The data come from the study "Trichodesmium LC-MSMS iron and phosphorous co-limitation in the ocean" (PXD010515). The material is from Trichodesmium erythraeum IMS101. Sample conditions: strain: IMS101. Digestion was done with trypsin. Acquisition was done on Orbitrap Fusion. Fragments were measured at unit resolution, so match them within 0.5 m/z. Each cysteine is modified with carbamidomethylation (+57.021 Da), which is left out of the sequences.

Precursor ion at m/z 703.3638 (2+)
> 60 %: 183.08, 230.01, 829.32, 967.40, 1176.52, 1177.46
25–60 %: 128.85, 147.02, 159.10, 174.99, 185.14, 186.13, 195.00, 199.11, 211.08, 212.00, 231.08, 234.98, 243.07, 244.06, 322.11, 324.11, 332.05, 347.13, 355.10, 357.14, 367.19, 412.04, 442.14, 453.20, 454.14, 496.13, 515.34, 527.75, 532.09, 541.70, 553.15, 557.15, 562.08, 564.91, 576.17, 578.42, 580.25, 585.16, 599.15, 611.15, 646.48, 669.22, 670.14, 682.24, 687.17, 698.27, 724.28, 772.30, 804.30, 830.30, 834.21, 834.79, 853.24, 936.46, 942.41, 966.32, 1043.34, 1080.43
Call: TQPILELDEYGK
Assignment confidence: almost certain, 99%
Modified residues: none
Molecular formula: C63H100N14O22
Calculated monoisotopic mass: 1404.7137 Da
Precursor mass error: -0.4 ppm
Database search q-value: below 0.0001
Measured neutral mass: 1404.713 Da
Order taken from the database: T1-Q2, P3-I4, Y10-G11
Marked peaks:
- y1, 147.02
- b2, 230.01
- y3, 367.19
- y4, 496.13
- b5, 553.15
- y10-H2O²⁺ or y10-NH3²⁺, 580.25
- y5, 611.15
- b6, 682.24
- y6, 724.28
- y7, 853.24
- y8, 966.32
- y10, 1176.52